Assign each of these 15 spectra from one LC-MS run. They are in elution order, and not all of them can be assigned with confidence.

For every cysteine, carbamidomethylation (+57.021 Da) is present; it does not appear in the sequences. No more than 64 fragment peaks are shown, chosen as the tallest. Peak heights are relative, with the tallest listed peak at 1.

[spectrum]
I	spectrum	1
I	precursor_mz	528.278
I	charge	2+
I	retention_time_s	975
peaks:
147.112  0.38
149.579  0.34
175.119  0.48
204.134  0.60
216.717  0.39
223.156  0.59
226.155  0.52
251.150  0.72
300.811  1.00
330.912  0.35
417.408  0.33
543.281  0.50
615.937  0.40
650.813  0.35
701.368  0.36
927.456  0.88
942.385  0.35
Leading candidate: KPEGTPNQGK
Certainty: 0.99
Alternatives: none
Monoisotopic mass: 1054.5407 Da
Share of listed intensity explained: 38%
Cleavages seen: 6 of 9
Peaks accounted for: y1 (147.112) | y2 (204.134) | y5 (543.281) | y7 (701.368) | y9 (927.456) | b2 (226.155)

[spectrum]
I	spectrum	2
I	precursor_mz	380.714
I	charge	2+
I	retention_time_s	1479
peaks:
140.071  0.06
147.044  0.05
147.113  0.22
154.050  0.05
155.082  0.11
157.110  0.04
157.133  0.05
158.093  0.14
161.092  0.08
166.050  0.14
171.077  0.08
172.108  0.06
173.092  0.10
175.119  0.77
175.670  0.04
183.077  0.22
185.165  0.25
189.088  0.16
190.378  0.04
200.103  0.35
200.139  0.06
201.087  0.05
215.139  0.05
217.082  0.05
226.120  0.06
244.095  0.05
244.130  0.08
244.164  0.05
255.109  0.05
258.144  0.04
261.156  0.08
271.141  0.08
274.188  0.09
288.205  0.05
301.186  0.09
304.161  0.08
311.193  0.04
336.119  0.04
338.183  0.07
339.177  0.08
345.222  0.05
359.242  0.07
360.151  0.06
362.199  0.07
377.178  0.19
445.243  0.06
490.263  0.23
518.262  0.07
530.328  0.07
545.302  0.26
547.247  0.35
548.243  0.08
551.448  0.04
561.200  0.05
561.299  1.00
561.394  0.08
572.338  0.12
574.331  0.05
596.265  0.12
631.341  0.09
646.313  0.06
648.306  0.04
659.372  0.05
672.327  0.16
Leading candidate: TSATVGPK
Certainty: 0.65
Alternatives: other - 0.35
Peaks accounted for: y1 (147.113) | y2 (244.164) | y3 (301.186) | y6 (572.338) | y7 (659.372) | b2 (189.088) | b2-18 (171.077) | a2 (161.092)

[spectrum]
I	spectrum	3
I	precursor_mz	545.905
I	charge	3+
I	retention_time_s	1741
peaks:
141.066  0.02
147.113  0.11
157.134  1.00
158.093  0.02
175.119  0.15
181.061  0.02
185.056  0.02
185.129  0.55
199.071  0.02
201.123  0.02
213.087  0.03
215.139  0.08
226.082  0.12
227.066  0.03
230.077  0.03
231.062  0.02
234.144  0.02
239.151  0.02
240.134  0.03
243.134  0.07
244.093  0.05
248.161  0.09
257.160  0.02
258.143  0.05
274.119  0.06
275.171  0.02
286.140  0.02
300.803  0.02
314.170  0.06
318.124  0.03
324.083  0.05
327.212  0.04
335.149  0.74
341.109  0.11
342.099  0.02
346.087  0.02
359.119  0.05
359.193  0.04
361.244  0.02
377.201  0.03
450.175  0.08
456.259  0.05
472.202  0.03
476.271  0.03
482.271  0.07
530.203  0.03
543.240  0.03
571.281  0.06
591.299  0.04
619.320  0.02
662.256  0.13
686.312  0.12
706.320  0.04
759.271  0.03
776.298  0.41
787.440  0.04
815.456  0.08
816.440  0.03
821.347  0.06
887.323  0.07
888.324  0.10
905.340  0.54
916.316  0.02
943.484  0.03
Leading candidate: RVAEDDEDDDVETK
Certainty: 0.99
Alternatives: none
Monoisotopic mass: 1634.6908 Da
Share of listed intensity explained: 25%
Cleavages seen: 11 of 13
Peaks accounted for: y1 (147.113) | y2 (248.161) | y3 (377.201) | y4 (476.271) | y5 (591.299) | y6 (706.320) | y7 (821.347) | b3 (327.212) | b4 (456.259) | b5 (571.281) | b5^2+ (286.140) | b6 (686.312) | y3-18 (359.193) | b2-17 (239.151) | b6-17^2+ (335.149) | DDD internal (346.087)

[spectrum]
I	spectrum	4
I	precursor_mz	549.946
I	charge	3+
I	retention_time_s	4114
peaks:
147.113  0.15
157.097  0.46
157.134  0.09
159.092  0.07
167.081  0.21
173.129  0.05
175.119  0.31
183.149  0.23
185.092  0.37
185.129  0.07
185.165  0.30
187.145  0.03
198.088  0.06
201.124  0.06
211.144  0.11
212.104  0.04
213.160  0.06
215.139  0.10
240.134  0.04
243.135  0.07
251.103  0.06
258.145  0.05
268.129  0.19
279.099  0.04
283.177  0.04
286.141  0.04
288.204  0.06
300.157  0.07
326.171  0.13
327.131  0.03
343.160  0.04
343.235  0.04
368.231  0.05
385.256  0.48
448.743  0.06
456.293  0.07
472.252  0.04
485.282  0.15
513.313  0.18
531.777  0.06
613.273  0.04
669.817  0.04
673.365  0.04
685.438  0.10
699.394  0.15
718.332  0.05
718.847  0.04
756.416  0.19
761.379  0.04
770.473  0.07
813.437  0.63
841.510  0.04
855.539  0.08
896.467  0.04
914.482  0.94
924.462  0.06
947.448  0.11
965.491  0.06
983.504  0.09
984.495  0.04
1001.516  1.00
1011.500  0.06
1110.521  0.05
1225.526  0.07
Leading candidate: LVPLDYGEDDKNAAK
Certainty: 0.90
Alternatives: none
Monoisotopic mass: 1646.8152 Da
Share of listed intensity explained: 11%
Cleavages seen: 7 of 14
Peaks accounted for: y1 (147.113) | y7 (761.379) | y9 (947.448) | y10 (1110.521) | y11 (1225.526) | y11^2+ (613.273) | y12^2+ (669.817) | y13^2+ (718.332) | b2 (213.160) | y2-17 (201.124) | a2 (185.165)
Looks chimeric with: VGTASVLQPVK (2+, m/z 549.83): b2 (157.097) | b3 (258.145) | y3 (343.235) | y7 (770.473) | y8 (841.510)

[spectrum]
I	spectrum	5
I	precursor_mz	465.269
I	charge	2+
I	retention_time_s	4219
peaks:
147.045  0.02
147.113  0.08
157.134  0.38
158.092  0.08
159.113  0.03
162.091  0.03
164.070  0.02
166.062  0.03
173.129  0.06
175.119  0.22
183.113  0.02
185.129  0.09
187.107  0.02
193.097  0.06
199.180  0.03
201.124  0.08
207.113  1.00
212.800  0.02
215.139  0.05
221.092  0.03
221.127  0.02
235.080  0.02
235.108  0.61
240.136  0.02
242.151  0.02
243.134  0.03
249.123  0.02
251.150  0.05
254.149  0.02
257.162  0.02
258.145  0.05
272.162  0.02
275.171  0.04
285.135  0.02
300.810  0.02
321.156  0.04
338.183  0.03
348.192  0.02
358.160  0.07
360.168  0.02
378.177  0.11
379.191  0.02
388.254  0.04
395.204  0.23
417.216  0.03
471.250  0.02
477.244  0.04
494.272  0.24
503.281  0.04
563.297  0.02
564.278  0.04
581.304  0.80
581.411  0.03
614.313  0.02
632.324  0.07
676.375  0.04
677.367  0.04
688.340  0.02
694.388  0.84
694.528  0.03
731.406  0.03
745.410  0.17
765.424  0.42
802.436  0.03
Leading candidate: AILEDLQK
Certainty: 0.99
Alternatives: none
Monoisotopic mass: 928.5229 Da
Share of listed intensity explained: 22%
Cleavages seen: 6 of 7
Peaks accounted for: y1 (147.113) | y2 (275.171) | y3 (388.254) | y4 (503.281) | y5 (632.324) | y6 (745.410) | b2 (185.129) | y2-18 (257.162) | y2-17 (258.145) | y5-18 (614.313) | b7-18 (765.424) | a2 (157.134) | LED internal (358.160)
Looks chimeric with: YALSVGYR (2+, m/z 464.75): y1 (175.119) | b2 (235.108) | y2 (338.183) | b3 (348.192) | y3 (395.204) | y4 (494.272) | y5 (581.304) | y6 (694.388)

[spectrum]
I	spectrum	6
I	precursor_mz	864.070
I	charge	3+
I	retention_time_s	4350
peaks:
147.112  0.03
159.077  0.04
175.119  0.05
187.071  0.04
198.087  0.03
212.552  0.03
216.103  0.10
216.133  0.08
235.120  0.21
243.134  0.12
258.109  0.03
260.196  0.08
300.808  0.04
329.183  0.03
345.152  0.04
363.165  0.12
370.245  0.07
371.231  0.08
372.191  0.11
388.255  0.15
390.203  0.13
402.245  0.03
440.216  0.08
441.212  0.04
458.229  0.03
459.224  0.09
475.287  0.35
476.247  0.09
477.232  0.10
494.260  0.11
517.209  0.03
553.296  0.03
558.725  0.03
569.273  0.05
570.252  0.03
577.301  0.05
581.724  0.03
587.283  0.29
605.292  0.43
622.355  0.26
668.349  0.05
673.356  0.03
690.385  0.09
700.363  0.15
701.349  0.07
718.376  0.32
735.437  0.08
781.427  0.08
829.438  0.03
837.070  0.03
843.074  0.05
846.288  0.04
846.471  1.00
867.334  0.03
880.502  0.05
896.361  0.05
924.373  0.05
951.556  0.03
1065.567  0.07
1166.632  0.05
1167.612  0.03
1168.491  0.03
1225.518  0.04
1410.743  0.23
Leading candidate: HPEM[Oxidation]ADQAHM[Oxidation]PFTNAVIHEVQR
Certainty: 0.99
Alternatives: none
Monoisotopic mass: 2589.1853 Da
Share of listed intensity explained: 15%
Cleavages seen: 12 of 21
Peaks accounted for: y1 (175.119) | y3 (402.245) | y5 (668.349) | y6 (781.427) | y7 (880.502) | y8 (951.556) | y9 (1065.567) | y10 (1166.632) | y12 (1410.743) | b2 (235.120) | b8 (896.361) | b9^2+ (517.209) | b10-18^2+ (581.724)

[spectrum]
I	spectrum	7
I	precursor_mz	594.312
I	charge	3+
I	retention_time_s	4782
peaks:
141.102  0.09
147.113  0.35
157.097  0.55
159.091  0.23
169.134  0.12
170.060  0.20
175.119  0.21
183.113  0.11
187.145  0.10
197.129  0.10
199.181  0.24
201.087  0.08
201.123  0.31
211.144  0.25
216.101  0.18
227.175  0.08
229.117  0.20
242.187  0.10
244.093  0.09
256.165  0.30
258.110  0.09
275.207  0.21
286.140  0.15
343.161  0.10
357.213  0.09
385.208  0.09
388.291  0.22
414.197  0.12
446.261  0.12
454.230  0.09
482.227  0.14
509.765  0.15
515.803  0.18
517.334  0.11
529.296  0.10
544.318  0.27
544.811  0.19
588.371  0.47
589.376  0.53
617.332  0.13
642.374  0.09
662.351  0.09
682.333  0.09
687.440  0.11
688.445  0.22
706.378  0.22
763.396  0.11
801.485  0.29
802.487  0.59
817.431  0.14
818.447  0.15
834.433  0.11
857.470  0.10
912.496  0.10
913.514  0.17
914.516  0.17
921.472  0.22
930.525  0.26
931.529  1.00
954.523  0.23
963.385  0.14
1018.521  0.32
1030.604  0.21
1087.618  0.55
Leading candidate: YKEQLTPSQLM[Oxidation]GLEK
Certainty: 0.90
Alternatives: none
Monoisotopic mass: 1779.9077 Da
Share of listed intensity explained: 16%
Cleavages seen: 7 of 14
Peaks accounted for: y1 (147.113) | y4 (446.261) | y6 (706.378) | y7 (834.433) | y8 (921.472) | y9 (1018.521) | y9^2+ (509.765) | b5 (662.351) | b6 (763.396) | y5-64 (529.296) | y8-64 (857.470) | y9-64 (954.523)

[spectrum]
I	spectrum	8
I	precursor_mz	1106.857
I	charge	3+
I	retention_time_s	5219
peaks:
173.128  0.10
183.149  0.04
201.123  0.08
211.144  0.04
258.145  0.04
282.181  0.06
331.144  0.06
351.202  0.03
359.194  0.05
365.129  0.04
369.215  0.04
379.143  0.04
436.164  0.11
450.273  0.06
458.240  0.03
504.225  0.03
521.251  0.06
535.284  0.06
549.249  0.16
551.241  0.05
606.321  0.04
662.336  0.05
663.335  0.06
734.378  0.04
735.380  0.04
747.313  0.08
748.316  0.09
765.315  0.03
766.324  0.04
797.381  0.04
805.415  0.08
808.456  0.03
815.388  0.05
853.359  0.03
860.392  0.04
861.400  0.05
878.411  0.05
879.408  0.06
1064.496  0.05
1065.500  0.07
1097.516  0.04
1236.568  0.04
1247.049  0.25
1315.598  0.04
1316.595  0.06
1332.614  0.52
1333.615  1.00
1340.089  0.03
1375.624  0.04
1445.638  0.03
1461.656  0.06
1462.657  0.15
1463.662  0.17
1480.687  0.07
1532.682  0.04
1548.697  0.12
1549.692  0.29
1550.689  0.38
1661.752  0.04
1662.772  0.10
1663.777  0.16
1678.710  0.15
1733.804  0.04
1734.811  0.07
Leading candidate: TVGTPIASVPGSTNTGTVPGPEKDSDSMETEEK
Certainty: 0.90
Alternatives: none
Monoisotopic mass: 3317.5457 Da
Share of listed intensity explained: 18%
Cleavages seen: 9 of 32
Peaks accounted for: y6 (766.324) | y7 (853.359) | y15 (1678.710) | y24^2+ (1247.049) | y26^2+ (1340.089) | y27^2+ (1375.624) | y29^2+ (1480.687) | b2 (201.123) | b3 (258.145) | b4 (359.194) | y6-18 (748.316) | b9-18 (808.456) | a2 (173.128) | PIA internal (282.181) | VPGP internal (351.202) | GTPI internal (369.215)
Looks chimeric with: IGCFALSEPGNGSDAGAASTTAR (2+, m/z 1105.51): b3 (331.144) | y5 (535.284) | b5 (549.249) | y6 (606.321) | b6 (662.336) | y8 (734.378) | y9 (805.415) | b8 (878.411) | y12 (1064.496) | y15 (1332.614) | y16 (1461.656) | y17 (1548.697)

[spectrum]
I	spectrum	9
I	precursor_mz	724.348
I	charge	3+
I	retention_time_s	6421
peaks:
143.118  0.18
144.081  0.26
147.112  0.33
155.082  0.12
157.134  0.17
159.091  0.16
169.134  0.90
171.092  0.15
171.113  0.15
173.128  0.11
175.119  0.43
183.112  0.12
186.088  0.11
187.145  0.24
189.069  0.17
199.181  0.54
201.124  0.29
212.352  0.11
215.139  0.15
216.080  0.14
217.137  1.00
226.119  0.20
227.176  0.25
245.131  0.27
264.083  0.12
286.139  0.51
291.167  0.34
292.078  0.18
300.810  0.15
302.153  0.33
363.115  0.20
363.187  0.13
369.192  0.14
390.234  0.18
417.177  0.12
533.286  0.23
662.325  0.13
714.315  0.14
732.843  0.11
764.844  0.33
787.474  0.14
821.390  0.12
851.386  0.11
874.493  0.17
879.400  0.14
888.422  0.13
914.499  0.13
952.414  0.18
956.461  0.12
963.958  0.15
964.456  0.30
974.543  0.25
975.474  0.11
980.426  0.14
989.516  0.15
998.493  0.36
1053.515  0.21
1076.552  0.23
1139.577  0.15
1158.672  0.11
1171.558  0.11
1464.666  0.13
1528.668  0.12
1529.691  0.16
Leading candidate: IMGLDLPDGGHLTHGFM[Oxidation]TDK
Certainty: 0.90
Alternatives: none
Monoisotopic mass: 2170.0187 Da
Share of listed intensity explained: 32%
Cleavages seen: 9 of 19
Peaks accounted for: y1 (147.112) | y3 (363.187) | y6 (714.315) | y7 (851.386) | y8 (952.414) | y14 (1528.668) | y14^2+ (764.844) | y15^2+ (821.390) | y18^2+ (963.958) | b2 (245.131) | b3 (302.153) | y7-18^2+ (417.177) | y8-64 (888.422) | y14-64^2+ (732.843) | a2 (217.137) | GLD internal (286.139) | y18^2+ isotope (964.456)
Looks chimeric with: LLEASHAFEVSDSGNLIVSGK (3+, m/z 725.05): b2 (227.176) | y3 (291.167) | y4 (390.234) | y9 (874.493) | b9 (998.493) | y11 (1076.552)

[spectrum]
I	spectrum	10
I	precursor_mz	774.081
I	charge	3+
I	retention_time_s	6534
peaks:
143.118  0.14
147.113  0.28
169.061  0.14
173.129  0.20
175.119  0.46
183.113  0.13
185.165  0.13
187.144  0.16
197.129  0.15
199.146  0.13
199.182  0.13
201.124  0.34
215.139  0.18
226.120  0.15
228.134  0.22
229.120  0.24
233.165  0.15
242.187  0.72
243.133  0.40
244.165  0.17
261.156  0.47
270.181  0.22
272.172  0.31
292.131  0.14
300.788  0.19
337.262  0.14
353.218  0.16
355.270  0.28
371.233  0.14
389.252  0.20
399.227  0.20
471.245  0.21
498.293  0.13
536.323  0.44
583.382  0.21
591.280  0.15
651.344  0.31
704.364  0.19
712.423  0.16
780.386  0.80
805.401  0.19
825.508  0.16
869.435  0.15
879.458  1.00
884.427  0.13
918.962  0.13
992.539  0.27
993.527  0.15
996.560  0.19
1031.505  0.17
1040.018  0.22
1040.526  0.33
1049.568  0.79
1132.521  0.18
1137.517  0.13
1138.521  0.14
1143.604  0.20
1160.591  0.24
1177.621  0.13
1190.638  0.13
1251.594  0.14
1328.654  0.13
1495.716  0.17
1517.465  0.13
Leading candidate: LKLEVELGNM[Oxidation]QGLVEDFKNK
Certainty: 0.99
Alternatives: none
Monoisotopic mass: 2319.2144 Da
Share of listed intensity explained: 65%
Cleavages seen: 17 of 19
Peaks accounted for: y1 (147.113) | y2 (261.156) | y3 (389.252) | y4 (536.323) | y5 (651.344) | y6 (780.386) | y7 (879.458) | y8 (992.539) | y9 (1049.568) | y10 (1177.621) | y13 (1495.716) | y15^2+ (869.435) | y16^2+ (918.962) | y18^2+ (1040.018) | b2 (242.187) | b3 (355.270) | b5 (583.382) | b6 (712.423) | b7 (825.508) | b9 (996.560) | b10 (1143.604) | y10-17 (1160.591) | y18-17^2+ (1031.505) | b3-18 (337.262) | EV-28 internal (201.124) | LE-28 internal (215.139) | EV internal (229.120) | LE internal (243.133) | GLV internal (270.181) | VELG internal (399.227) | LEVE internal (471.245) | y18^2+ isotope (1040.526)

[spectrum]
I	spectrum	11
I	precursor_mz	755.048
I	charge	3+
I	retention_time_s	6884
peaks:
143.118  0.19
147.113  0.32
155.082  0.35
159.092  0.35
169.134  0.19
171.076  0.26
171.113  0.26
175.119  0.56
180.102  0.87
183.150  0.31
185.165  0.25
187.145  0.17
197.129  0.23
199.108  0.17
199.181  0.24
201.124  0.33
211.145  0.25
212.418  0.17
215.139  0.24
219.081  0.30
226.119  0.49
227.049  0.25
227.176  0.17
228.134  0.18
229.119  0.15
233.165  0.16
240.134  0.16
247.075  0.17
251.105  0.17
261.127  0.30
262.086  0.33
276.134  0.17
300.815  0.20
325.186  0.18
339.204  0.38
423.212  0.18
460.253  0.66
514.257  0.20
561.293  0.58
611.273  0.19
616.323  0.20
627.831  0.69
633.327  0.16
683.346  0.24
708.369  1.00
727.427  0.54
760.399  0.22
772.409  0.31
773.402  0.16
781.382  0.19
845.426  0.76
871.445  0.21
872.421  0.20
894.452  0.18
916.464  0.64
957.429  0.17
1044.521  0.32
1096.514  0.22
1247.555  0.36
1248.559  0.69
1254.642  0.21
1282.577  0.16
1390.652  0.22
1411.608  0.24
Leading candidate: IKENFQIFDFSLTKEEM[Oxidation]K
Certainty: 0.75
Alternatives: GPAVGIDLGTTYSCVGVFQHGK - 0.10; other - 0.15
More than one sequence is compatible with the scan.
Peaks accounted for, assuming the first: y1 (147.113) | y6 (781.382) | y7 (894.452) | y11 (1390.652) | b6 (760.399)

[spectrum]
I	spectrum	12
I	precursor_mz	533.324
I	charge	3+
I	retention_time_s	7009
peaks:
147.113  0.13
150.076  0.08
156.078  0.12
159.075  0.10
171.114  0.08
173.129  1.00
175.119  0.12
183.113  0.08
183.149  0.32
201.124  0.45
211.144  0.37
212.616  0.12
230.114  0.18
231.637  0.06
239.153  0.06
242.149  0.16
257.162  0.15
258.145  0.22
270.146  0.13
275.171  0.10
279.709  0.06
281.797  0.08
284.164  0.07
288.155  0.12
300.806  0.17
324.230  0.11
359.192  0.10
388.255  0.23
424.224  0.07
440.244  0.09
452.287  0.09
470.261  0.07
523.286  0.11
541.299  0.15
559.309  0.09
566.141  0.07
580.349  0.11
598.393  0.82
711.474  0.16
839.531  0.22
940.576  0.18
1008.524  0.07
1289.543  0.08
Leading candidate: TVTSVAVTGALPIIQK
Certainty: 0.99
Alternatives: none
Monoisotopic mass: 1596.9451 Da
Share of listed intensity explained: 80%
Cleavages seen: 9 of 15
Peaks accounted for: y1 (147.113) | y2 (275.171) | y3 (388.255) | y5 (598.393) | y6 (711.474) | y8 (839.531) | y9 (940.576) | b2 (201.124) | b6 (559.309) | y2-18 (257.162) | y2-17 (258.145) | b2-18 (183.113) | b3-18 (284.164) | b5-18 (470.261) | b6-18 (541.299) | a2 (173.129) | TG internal (159.075) | VA internal (171.114) | LP-28 internal (183.149) | LP internal (211.144) | TGA internal (230.114) | IQ internal (242.149) | VTS-18 internal (270.146) | VTS internal (288.155) | LPI internal (324.230) | TSVA internal (359.192) | PIIQ internal (452.287)

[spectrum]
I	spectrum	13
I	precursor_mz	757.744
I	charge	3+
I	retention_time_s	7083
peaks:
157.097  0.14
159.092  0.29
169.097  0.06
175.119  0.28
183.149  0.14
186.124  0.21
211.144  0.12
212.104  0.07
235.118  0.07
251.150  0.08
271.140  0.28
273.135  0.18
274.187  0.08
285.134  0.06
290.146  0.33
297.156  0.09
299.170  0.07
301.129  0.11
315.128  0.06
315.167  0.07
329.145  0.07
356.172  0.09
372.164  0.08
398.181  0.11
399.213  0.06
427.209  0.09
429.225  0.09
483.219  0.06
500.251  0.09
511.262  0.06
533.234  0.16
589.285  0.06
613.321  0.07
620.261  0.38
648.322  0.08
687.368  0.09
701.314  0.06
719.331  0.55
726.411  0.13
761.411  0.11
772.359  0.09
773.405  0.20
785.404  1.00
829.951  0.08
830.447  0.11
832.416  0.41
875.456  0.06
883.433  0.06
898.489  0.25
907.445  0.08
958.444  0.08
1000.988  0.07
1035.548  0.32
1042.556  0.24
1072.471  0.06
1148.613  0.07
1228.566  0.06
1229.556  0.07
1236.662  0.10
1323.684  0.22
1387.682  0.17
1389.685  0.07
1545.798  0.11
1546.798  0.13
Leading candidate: GKENALLPNWLHLPVGYHGR
Certainty: 0.99
Alternatives: none
Monoisotopic mass: 2270.2073 Da
Share of listed intensity explained: 46%
Cleavages seen: 10 of 19
Peaks accounted for: y1 (175.119) | y5 (589.285) | y7 (785.404) | y8 (898.489) | y9 (1035.548) | y13 (1545.798) | y13^2+ (773.405) | y14^2+ (829.951) | b2 (186.124) | b3 (315.167) | b5 (500.251) | b6 (613.321) | b7 (726.411) | b11 (1236.662) | b12^2+ (687.368) | b2-17 (169.097) | b3-18 (297.156) | b5-17 (483.219) | NAL internal (299.170) | ENA internal (315.128) | PNW internal (398.181) | LPNW internal (511.262) | PNWLH internal (648.322) | PNWLHL internal (761.411) | imm. W (159.092) | y14^2+ isotope (830.447) | y13 isotope (1546.798)
Looks chimeric with: GVNWAAFHPTM[Oxidation]PLIVSGADDR (3+, m/z 757.37): b2 (157.097) | b3 (271.140) | y2 (290.146) | y5 (533.234) | y6 (620.261) | y7 (719.331) | y8 (832.416) | y10 (1042.556) | y13 (1387.682)

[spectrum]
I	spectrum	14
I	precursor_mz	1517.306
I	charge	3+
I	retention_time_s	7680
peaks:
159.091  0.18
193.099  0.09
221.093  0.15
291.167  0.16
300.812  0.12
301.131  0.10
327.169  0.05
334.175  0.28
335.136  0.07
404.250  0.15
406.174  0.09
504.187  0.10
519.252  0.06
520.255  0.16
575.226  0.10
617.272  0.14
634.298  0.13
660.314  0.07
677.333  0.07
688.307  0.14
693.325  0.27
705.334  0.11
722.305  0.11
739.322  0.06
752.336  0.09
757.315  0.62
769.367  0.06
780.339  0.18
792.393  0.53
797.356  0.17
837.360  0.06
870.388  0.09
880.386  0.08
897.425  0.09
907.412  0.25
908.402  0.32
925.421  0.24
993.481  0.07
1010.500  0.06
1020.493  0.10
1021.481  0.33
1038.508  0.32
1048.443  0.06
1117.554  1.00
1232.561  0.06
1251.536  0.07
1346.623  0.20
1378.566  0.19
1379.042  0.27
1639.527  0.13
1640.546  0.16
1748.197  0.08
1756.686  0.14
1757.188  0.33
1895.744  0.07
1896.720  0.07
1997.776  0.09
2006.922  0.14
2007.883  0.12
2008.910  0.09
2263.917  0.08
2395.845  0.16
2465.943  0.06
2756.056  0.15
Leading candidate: GYIWNYGAIPQTWEDPGHSDEHTGCCGDNDPIDVCEIGSK
Certainty: 0.90
Alternatives: none
Monoisotopic mass: 4548.8958 Da
Share of listed intensity explained: 72%
Cleavages seen: 18 of 39
Peaks accounted for: y3 (291.167) | y4 (404.250) | y6 (693.325) | y7 (792.393) | y8 (907.412) | y9 (1020.493) | y10 (1117.554) | y11 (1232.561) | y12 (1346.623) | y17 (1895.744) | y25 (2756.056) | y25^2+ (1378.566) | y31^2+ (1756.686) | b2 (221.093) | b3 (334.175) | b4 (520.255) | b5 (634.298) | b6 (797.356) | b8 (925.421) | b9 (1038.508) | y31-17^2+ (1748.197) | b5-17 (617.272) | b6-17 (780.339) | b7-17 (837.360) | b8-17 (908.402) | b9-17 (1021.481) | b31-17^2+ (1757.188) | a2 (193.099) | a6 (769.367) | a8 (897.425) | WN internal (301.131) | NYG internal (335.136) | NYGA internal (406.174) | PQTWED internal (757.315) | imm. W (159.091)

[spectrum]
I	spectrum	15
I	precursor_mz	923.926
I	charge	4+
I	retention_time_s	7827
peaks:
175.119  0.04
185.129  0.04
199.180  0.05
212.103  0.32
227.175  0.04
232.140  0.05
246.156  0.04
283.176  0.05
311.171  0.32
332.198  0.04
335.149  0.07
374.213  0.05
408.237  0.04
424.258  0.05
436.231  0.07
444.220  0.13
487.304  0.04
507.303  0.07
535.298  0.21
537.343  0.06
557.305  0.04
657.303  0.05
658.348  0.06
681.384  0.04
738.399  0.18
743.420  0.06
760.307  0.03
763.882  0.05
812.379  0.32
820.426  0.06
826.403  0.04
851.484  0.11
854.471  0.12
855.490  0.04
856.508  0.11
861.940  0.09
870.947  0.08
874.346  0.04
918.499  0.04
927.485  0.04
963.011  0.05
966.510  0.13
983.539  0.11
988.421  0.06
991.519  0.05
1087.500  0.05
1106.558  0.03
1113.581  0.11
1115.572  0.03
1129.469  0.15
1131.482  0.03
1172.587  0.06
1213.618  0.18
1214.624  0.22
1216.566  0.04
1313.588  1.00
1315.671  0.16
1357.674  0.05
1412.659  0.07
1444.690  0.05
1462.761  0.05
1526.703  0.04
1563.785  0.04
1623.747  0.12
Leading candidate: RPYGVGLLIAGYDDM[Oxidation]GPHVFQTCPSANYFDCR
Certainty: 0.60
Alternatives: other - 0.40
Peaks accounted for: y1 (175.119) | y2 (335.149) | y5 (760.307) | y6 (874.346) | y9 (1129.469) | b7 (743.420) | b8 (856.508)
Looks chimeric with: LGQHVPTLHPTSEELTIAGM[Oxidation]TFTTFDLGGHLQAR (4+, m/z 923.72): y2 (246.156) | y3 (374.213) | b4 (436.231) | b5 (535.298) | y7 (738.399) | y8 (851.484) | y9 (966.510) | b9 (983.539) | y10 (1113.581) | y11 (1214.624) | y12 (1315.671) | y14 (1563.785)

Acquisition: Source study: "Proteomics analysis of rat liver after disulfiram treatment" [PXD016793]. The sample derives from Rattus norvegicus. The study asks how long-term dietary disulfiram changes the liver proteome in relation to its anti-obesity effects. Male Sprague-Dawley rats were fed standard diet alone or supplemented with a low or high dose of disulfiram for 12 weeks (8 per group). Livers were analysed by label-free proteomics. Digestion enzyme: trypsin. Spectra were acquired by HCD fragmentation; the instrument was Q Exactive.